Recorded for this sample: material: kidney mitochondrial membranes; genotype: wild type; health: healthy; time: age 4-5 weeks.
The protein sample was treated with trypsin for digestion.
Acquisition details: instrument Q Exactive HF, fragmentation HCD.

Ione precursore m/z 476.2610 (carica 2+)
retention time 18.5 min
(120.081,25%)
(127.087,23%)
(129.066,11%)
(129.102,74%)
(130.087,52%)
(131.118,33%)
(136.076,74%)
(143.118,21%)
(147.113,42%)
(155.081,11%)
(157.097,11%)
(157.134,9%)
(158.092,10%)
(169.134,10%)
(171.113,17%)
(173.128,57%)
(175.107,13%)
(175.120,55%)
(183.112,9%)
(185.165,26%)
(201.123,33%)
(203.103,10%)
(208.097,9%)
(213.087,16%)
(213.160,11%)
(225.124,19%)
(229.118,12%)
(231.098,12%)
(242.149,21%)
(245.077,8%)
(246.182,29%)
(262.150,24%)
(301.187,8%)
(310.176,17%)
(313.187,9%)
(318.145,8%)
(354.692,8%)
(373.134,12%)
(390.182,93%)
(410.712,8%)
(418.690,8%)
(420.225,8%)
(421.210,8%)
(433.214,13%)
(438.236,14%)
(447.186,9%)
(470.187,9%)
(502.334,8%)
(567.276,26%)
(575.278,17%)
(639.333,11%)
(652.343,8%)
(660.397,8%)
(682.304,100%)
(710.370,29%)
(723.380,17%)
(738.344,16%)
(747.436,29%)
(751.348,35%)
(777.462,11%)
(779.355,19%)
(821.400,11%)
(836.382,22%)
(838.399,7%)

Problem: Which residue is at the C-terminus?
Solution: Lysine (K).

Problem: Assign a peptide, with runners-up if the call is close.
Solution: LQAYTEVK
Match probability: 90%

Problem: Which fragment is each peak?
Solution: 129.10 = y(1)-H2O+; 130.09 = y(1)-NH3+; 136.08 = Imm-Y; 147.11 = y(1)+; 225.12 = b(2)-NH3+; 242.15 = b(2)+; 246.18 = y(2)+; 313.19 = b(3)+; 410.71 = y(7)-H2O++; 639.33 = y(5)+; 710.37 = y(6)+; 821.40 = y(7)-NH3+

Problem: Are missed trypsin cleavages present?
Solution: No missed sites.

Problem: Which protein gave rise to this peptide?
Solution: Aldehyde dehydrogenase, mitochondrial (Aldh2, P47738), residues 501 to 508.

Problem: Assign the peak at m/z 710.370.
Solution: The peak at m/z 710.370 is assigned to y(6)+, which represents the last 6 residues (AYTEVK), charge 1+.

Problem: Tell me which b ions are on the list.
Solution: b2 and b3.